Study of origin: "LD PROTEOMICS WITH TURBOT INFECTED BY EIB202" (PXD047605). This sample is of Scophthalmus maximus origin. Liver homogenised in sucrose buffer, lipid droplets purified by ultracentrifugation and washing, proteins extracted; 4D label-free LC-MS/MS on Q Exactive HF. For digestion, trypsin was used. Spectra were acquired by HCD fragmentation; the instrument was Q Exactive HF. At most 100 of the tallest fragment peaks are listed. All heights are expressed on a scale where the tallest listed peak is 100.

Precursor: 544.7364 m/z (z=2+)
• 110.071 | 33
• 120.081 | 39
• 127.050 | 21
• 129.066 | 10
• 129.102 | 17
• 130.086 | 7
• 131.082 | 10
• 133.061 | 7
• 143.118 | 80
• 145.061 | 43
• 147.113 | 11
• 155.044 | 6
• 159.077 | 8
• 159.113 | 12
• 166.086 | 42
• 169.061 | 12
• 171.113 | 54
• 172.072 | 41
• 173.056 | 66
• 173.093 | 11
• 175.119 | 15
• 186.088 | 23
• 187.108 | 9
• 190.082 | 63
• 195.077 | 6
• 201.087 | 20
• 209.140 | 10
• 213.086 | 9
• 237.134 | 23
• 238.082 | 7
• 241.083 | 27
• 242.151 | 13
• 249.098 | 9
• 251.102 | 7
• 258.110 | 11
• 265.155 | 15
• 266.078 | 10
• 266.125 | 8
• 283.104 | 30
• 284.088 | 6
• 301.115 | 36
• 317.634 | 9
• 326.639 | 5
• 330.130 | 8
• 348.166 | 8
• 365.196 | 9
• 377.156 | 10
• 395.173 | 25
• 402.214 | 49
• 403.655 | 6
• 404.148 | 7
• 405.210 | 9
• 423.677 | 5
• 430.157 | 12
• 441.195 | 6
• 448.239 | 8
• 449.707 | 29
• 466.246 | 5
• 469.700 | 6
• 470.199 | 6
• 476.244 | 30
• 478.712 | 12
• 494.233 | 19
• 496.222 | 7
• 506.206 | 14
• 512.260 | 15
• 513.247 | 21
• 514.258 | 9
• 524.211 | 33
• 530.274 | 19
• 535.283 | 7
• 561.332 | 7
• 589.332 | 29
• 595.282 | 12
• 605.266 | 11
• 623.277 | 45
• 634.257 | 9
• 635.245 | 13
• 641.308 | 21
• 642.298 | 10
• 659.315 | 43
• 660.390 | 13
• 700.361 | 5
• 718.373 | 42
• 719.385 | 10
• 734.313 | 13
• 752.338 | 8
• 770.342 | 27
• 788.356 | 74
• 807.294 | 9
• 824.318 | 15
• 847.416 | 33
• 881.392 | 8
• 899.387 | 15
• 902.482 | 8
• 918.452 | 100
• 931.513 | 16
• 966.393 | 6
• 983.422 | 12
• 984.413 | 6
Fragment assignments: 166.086 y1, 265.155 y2, 402.214 y3, 530.274 y4, 659.315 y5, 788.356 y6, 173.056 b2, 301.115 b3, 430.157 b4, 824.318 b7, 512.260 y4-18, 513.247 y4-17, 641.308 y5-18, 770.342 y6-18, 899.387 y7-17, 449.707 y7-18(2+), 478.712 y8-17(2+), 155.044 b2-18, 283.104 b3-18, 284.088 b3-17, 807.294 b7-17, 403.655 b7-18(2+), 404.148 b7-17(2+), 145.061 a2, 365.196 internal QHV, 494.233 internal EQHV, 524.211 internal EEQH, 110.071 H immonium, 120.081 F immonium
Suggested sequence: DGQEEQHVF
How sure: 0.99
PTMs: none | Mass error: +1.1 ppm | Share of listed intensity explained: 39% | Cleavages seen: 7 of 8 | Observed mass: 1087.458 Da | Residues the ladder does not order: D1-G2